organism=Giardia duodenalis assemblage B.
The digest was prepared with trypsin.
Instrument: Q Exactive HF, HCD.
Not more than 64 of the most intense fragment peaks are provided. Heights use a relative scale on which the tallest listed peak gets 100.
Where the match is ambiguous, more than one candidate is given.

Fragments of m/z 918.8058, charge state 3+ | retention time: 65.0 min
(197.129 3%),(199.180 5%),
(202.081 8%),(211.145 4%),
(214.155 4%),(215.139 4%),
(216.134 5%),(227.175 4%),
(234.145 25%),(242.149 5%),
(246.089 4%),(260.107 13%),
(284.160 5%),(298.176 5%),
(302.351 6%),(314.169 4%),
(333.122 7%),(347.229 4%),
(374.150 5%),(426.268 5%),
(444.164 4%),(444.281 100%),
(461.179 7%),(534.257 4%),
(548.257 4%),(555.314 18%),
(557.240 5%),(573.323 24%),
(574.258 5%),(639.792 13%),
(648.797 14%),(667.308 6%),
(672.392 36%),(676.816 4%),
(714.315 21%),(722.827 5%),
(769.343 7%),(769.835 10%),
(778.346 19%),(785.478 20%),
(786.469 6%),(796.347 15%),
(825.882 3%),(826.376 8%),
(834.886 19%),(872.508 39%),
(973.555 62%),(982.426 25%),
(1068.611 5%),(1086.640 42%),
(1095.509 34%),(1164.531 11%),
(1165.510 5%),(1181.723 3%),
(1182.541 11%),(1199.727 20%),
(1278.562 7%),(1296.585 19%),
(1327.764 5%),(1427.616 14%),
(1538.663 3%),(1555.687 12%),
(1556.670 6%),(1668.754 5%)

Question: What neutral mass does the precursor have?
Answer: Applying (m/z − 1.00728) × 3 yields 2753.396 Da.

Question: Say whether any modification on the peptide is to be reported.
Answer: Modifications to report: none.

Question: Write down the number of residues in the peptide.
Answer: A total of 24 residues.

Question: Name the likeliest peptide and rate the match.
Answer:
1. IAESEHEWLSNMQLLTSLVEPLSK (very high)

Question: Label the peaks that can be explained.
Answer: y4 = 444.28; y9 = 973.56; y10 = 1086.64; y8 = 872.51; y6 = 672.39; b9 = 1095.51; b8 = 982.43; y2 = 234.15; y5 = 573.32; b12^2 = 714.32; y7 = 785.48; y11 = 1199.73; b13^2 = 778.35; b14^2 = 834.89; b11 = 1296.59; y5-H2O = 555.31; b7 = 796.35; b11^2 = 648.80; b12 = 1427.62; internal-MQ = 260.11; b11-H2O^2 = 639.79; b13 = 1555.69; b10-H2O = 1164.53; b10 = 1182.54; b13-NH3^2 = 769.84; internal-SN = 202.08; b14-NH3^2 = 826.38; internal-SNMQ = 461.18; internal-SNM = 333.12; b13-H2O^2 = 769.34; b6 = 667.31; y2-H2O = 216.13; internal-PLS = 298.18; b14 = 1668.75; internal-LL-CO = 199.18; internal-NMQ = 374.15; y4-H2O = 426.27; internal-QL = 242.15; y3 = 347.23; internal-LT = 215.14; internal-NM = 246.09; internal-QL-CO = 214.16; internal-PL = 211.15; b9^2 = 548.26; internal-LL = 227.18; b3 = 314.17; b13-NH3 = 1538.66; y11-H2O = 1181.72; internal-LT-H2O = 197.13; b14-H2O^2 = 825.88